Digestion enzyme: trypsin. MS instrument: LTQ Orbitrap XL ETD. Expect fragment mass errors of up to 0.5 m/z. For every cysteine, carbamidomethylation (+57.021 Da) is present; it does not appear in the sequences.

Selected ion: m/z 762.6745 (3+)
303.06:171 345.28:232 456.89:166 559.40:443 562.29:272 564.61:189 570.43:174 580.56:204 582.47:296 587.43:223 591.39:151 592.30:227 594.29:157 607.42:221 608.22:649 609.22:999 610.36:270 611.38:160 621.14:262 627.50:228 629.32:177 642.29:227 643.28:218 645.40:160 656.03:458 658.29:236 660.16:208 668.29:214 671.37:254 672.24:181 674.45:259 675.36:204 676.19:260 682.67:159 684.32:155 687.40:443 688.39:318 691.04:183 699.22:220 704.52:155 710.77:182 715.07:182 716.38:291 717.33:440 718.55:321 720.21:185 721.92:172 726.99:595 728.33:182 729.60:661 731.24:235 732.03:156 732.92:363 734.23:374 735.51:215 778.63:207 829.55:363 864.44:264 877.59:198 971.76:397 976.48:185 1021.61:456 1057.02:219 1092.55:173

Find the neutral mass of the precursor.
2285.002 Da; that is (m/z − 1.00728) times 3.

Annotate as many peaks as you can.
y3 345.28, y5 559.40, y6 687.40, y8 829.55, y9 976.48, y10++ 562.29, y13++ 715.07, b5 587.43, b6 674.45, b10 1092.55, b11++ 582.47, b12++ 656.03, b13++ 729.60, b16++ 864.44, b18++ 971.76

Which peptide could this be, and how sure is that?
{"ADRDESSPYAAM(ox)M(ox)AAQDVVAR": "secure"}

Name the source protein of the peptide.
40S ribosomal protein S14 (C3747_104g663c, A0A2V2VW15), residues 57 to 77.

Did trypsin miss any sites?
1, C-terminal to R3.

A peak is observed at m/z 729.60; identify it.
That peak, m/z 729.60, is b13++: the first 13 residues (ADRDESSPYAAMM), charge 2+.

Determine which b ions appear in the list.
b5, b6, b10, b11, b12, b13, b16 and b18.